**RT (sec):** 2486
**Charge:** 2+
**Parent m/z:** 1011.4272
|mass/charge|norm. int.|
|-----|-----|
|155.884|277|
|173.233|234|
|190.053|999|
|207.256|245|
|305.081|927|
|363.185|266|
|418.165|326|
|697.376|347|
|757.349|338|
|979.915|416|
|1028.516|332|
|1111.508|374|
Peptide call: (ac)-M(ox)DLEDNAM(ox)GLTHEQTDK - highly likely
PTMs: acetylation on the N-terminus, oxidation on M1 and oxidation on M8
Mass error: +2.2 ppm
Bond coverage: 5 of 16
Explained peaks: 190.053 (b1) | 305.081 (b2) | 363.185 (y3) | 418.165 (b3) | 757.349 (y6)

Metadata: The peptides come from proteins digested with trypsin. Recorded with HCD fragmentation (instrument: Q Exactive).